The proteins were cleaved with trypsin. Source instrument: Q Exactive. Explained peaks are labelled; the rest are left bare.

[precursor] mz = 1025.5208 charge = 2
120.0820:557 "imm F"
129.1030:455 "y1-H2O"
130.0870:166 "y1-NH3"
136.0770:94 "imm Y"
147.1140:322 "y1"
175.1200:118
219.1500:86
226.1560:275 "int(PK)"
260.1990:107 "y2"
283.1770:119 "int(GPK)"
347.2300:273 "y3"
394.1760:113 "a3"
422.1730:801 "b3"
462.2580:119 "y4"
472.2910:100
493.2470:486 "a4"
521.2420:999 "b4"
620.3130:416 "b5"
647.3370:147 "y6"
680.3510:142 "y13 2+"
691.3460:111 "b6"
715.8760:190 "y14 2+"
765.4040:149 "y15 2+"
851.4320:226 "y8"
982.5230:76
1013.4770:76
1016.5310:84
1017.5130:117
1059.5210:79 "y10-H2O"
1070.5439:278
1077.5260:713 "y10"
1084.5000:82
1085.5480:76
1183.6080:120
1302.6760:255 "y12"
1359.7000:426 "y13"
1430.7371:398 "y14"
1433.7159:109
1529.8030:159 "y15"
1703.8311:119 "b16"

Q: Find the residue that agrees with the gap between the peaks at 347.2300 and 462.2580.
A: The interval measures 115.0280 and matches aspartate (D), residue mass 115.0269.

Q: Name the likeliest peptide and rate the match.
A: [-17.0265]-QYFVVAGPKPEGFGQDSLK (very high)

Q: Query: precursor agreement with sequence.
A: The calculated value is m/z 1025.5176, and the resulting error is +3.1 ppm.